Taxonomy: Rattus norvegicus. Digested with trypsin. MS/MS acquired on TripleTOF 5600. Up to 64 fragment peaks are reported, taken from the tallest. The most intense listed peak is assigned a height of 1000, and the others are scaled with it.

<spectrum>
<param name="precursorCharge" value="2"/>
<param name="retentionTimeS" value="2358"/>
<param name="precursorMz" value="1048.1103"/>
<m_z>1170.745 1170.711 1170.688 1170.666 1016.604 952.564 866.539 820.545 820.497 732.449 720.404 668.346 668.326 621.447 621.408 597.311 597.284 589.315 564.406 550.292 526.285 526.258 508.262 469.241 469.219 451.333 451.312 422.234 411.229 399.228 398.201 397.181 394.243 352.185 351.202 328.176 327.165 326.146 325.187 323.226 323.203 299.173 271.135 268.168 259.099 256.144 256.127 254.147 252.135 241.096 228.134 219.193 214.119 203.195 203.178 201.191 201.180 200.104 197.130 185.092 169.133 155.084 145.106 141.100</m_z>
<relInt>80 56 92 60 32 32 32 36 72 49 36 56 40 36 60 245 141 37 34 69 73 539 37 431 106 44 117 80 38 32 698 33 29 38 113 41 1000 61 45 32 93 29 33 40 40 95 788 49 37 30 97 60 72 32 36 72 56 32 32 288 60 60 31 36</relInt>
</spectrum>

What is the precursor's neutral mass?
2094.206 Da, which is the difference m/z − 1.00728 multiplied by 2.

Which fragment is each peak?
185.092 = b2; 200.104 = int AQ; 214.119 = int AAA; 228.134 = a3; 252.135 = int PGP; 254.147 = int GPV; 256.127 = b3; 299.173 = a4; 325.187 = int GLPG; 327.165 = b4; 351.202 = int PGPV; 398.201 = b5; 451.312 = y1; 469.241 = b6; 526.258 = b7; 564.406 = y2; 597.311 = b8; 668.346 = b9; 732.449 = y4-NH3; 1170.711 = y9

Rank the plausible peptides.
{"(ac)-AAAAAAGAASGLPGPVAQGLK(itraq8)": "99%"}

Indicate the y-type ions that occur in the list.
y1, y2 and y9.

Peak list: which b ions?
b2, b3, b4, b5, b6, b7, b8 and b9.

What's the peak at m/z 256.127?
Ion b3 is the peak at m/z 256.127: the first 3 residues (AAA), charge 1+.